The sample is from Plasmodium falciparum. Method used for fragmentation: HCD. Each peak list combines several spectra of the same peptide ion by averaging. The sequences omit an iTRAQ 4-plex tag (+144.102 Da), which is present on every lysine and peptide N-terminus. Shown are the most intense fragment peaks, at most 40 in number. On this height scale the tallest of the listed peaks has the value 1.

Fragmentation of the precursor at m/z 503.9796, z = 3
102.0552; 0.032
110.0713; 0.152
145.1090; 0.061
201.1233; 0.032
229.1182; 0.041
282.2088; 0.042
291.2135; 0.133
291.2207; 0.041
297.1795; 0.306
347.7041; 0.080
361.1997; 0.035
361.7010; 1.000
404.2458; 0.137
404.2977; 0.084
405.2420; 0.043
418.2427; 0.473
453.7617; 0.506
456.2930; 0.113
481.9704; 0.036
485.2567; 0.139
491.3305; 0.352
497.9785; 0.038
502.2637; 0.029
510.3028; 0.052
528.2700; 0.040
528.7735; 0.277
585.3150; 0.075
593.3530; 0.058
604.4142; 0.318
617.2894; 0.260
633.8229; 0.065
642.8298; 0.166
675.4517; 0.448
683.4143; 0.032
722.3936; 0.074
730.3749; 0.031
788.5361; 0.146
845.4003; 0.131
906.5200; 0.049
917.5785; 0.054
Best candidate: TPLHEIALSIK
ID confidence: firm, 99%
Molecular formula: C64[13C]6H120N16[15N]2O18 | Share of listed intensity explained: 73% | Order not shown by the fragments: T1-L3
Matched peaks:
imm. E 102.06
imm. H 110.07
intact tag 145.11
LS internal 201.12
y1 291.21
b4++ 297.18
b5++ 361.70
y2 404.30
b6++ 418.24
b7++ 453.76
b3 456.29
y3 491.33
p-H2O+++ 497.98
b8++ 510.30
b4 593.35
y4 604.41
y5 675.45
b5 722.39
y6 788.54
b7 906.52
y7 917.58